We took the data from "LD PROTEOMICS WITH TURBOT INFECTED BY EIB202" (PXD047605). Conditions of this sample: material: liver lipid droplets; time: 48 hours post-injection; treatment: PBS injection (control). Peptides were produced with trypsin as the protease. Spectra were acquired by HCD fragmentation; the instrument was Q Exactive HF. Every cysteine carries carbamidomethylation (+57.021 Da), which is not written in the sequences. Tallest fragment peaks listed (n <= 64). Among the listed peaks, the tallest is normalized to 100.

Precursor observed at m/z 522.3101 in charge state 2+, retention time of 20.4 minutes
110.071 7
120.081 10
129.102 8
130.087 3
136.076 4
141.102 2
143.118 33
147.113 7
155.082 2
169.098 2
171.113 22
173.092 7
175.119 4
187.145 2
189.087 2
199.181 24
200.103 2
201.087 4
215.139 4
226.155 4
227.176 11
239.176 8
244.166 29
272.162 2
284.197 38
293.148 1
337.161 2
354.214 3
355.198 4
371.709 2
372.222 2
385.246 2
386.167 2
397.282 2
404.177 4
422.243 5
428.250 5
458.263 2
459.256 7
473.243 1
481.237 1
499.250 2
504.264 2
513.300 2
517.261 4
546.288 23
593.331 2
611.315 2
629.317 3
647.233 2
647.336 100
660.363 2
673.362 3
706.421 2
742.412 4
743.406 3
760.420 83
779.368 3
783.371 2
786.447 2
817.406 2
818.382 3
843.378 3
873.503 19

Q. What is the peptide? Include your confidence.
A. GLIITSSQPK
Est. probability: 0.99

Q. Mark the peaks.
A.
- y1-H2O, 129.102
- y1-NH3, 130.087
- a2, 143.118
- y1, 147.113
- b2, 171.113
- internal IT-CO, 187.145
- internal TS, 189.087
- internal LI-CO, 199.181
- internal IT, 215.139
- y2-H2O, 226.155
- internal LI, 227.176
- y2, 244.166
- b3, 284.197
- y3-H2O, 354.214
- y3-NH3, 355.198
- y7-H2O²⁺, 371.709
- y3, 372.222
- b4, 397.282
- internal TSSQ, 404.177
- y8-H2O²⁺, 428.250
- y4, 459.256
- prec-H2O²⁺, 513.300
- y5, 546.288
- y6, 647.336
- y7-H2O, 742.412
- y7, 760.420
- y8, 873.503

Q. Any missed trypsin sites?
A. Missed sites: 0.

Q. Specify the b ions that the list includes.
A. b2, b3 and b4.

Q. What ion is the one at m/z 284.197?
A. m/z 284.197 is b3: the first 3 residues (GLI), charge 1+.

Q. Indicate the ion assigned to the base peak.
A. m/z 647.336 is assigned as y6, that is, the last 6 residues (TSSQPK), charge 1+.